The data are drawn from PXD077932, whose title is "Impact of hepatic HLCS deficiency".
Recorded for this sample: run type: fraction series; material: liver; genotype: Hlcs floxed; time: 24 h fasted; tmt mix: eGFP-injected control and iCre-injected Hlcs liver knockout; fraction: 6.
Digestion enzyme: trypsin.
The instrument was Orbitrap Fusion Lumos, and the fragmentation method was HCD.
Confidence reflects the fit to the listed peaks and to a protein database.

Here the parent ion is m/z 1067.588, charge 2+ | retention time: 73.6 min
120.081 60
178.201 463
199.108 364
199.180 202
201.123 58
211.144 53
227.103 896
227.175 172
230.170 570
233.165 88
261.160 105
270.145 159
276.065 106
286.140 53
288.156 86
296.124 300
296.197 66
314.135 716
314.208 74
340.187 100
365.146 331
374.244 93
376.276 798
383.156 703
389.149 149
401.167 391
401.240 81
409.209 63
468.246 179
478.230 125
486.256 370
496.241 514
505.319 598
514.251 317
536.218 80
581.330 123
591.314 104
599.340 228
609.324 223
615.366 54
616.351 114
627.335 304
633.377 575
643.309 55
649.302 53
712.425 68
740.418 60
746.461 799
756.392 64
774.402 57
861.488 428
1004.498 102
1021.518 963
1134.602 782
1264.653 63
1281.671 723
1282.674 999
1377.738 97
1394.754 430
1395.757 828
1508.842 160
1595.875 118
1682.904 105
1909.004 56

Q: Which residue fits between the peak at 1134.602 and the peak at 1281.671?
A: Difference 147.069, in line with phenylalanine (F) (residue mass 147.068).

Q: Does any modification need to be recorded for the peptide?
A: Yes (carbamidomethylation on C11 and a TMT 6/10/11-plex tag on K16).

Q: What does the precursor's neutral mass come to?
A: (m/z − 1.00728) × 2 = 2133.161 Da.

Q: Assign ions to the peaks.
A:
- 376.276: y(1)
- 505.319: y(2)
- 633.377: y(3)
- 746.461: y(4)
- 861.488: y(5)
- 1021.518: y(6)
- 1134.602: y(7)
- 1281.671: y(8)
- 1394.754: y(9)
- 227.175: b(2)
- 627.335: b(6)
- 740.418: b(7)
- 615.366: y(3)-H2O
- 616.351: y(3)-NH3
- 1004.498: y(6)-NH3
- 1264.653: y(8)-NH3
- 1377.738: y(9)-NH3
- 609.324: b(6)-H2O
- 199.180: a(2)
- 599.340: a(6)
- 712.425: a(7)
- 199.108: internal-PE-CO
- 201.123: internal-SI
- 211.144: internal-LP
- 227.103: internal-PE
- 233.165: internal-LF-CO
- 261.160: internal-LF
- 270.145: internal-SSI-H2O
- 276.065: internal-C[Carbamidomethyl]D
- 288.156: internal-SSI
- 296.124: internal-PES-H2O
- 296.197: internal-SIL-H2O
- 314.135: internal-PES
- 314.208: internal-SIL
- 340.187: internal-LPE
- 374.244: internal-ILF
- 389.149: internal-LC[Carbamidomethyl]D
- 401.167: internal-PESS
- 401.240: internal-SSIL
- 514.251: internal-PESSI
- 536.218: internal-FLC[Carbamidomethyl]D
- 120.081: imm. F
- 230.170: intact tag
- 1282.674: y(8) M+1

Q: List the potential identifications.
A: ILPESSILFLC[Carbamidomethyl]DLQEK[TMT6plex]
Assignment confidence: secure

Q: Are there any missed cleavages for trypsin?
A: None were missed.

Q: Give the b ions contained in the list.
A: b2, b6 and b7.